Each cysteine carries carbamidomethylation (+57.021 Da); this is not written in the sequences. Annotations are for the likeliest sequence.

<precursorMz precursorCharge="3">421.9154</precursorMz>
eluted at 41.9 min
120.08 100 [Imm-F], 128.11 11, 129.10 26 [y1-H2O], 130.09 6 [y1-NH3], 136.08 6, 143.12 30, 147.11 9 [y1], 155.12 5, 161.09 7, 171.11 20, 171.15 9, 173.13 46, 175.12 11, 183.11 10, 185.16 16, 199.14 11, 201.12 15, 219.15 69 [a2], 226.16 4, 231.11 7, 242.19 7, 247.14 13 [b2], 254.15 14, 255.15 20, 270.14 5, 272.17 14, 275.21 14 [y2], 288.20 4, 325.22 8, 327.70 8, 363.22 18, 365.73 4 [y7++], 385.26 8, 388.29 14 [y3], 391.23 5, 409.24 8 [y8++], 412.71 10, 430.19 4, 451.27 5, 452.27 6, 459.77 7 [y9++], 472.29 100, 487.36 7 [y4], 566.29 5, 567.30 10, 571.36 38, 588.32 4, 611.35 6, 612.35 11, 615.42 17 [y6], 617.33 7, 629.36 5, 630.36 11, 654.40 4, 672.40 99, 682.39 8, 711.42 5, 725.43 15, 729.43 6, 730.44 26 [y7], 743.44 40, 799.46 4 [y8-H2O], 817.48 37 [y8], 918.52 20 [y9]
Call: FVVTSN(+0.98)GAVLKK
Reliability: 99%
PTMs: deamidation on N6
Precursor mass error: +0.7 ppm
Explained intensity: 35%
Backbone bonds with an ion: 9 of 11
Organism: Pisum sativum
Measured neutral mass: 1262.724 Da
Stretches of unproven order: F1-V2, G7-A8

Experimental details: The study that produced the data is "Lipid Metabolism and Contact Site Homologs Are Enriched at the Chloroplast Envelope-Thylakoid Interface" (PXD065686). Species of origin: Lathyrus oleraceus. Experimental condition: material: chloroplast membrane fraction; extract: sucrose gradient membrane fraction, in-gel tryptic digest. Proteolysis was carried out with trypsin. The mass spectrometer was Orbitrap Eclipse.